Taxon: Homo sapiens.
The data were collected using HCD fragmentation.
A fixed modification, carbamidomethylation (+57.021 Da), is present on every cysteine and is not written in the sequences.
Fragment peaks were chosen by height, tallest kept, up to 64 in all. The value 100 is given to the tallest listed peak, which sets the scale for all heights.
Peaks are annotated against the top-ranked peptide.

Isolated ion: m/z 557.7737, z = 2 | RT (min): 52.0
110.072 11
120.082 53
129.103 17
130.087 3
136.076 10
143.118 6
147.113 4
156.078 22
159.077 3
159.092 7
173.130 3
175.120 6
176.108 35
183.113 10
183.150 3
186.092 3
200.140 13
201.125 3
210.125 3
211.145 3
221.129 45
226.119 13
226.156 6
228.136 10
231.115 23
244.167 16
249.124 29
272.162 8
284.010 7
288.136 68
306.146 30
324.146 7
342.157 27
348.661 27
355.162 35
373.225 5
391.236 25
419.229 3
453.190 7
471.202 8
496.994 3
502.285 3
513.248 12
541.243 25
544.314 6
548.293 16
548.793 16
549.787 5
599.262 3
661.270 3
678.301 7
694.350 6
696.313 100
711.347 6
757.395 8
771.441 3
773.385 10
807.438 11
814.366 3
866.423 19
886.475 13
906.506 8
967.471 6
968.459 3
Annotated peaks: y1 = 156.078; y2 = 342.157; y3 = 471.202; y4 = 599.262; y5 = 696.313; y5²⁺ = 348.661; y7 = 866.423; y8 = 967.471; b2 = 249.124; b3 = 306.146; b4 = 419.229; b7 = 773.385; y2-H2O = 324.146; y3-H2O = 453.190; b2-H2O = 231.115; b3-H2O = 288.136; a2 = 221.129; a4 = 391.236; int. TG = 159.077; int. LP-CO = 183.150; int. LP = 211.145; int. PQ = 226.119; int. TGL = 272.162; int. PQQ[Deamidated] = 355.162; int. PQQ[Deamidated]W = 541.243; H immonium = 110.072; F immonium = 120.082; W immonium = 159.092
Call: FTGLPQQ[Deamidated]WH
Certainty: 95%
Modifications: deamidation on Q7 | Elemental formula: C53H71N13O14 | Theoretical neutral mass: 1113.5243 Da | Intensity explained: 68% | Backbone bonds with an ion: 8 of 8 | Organism: Homo sapiens | Residues the ladder does not order: none